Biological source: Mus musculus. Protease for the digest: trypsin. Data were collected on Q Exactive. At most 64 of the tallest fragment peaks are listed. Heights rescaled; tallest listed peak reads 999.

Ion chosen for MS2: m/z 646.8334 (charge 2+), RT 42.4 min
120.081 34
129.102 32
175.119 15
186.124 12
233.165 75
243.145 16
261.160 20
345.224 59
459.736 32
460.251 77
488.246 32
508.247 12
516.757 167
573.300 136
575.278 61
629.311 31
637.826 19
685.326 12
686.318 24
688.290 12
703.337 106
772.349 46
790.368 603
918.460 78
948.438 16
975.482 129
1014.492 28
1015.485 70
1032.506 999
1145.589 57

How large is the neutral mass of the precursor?
It comes to 1291.652 Da, via (m/z − 1.00728) × 2.

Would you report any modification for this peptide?
None to report.

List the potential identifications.
FLGGKSQDDVAR
Est. probability: 99%

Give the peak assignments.
175.119	y1+
345.224	y3+
460.251	y4+
575.278	y5+
703.337	y6+
790.368	y7+
918.460	y8+
459.736	y8++
975.482	y9+
488.246	y9++
1032.506	y10+
516.757	y10++
1145.589	y11+
573.300	y11++
261.160	b2+
948.438	b9+
685.326	y6-H2O+
1014.492	y10-H2O+
1015.485	y10-NH3+
508.247	y10-NH3++
233.165	a2+
637.826	parent-H2O++
186.124	internal GK
243.145	internal GGK
120.081	imm F

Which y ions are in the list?
y1, y3, y4, y5, y6, y7, y8, y9, y10 and y11.

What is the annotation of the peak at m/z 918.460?
The identity of the m/z 918.460 peak is y8+: the last 8 residues (KSQDDVAR), charge 1+.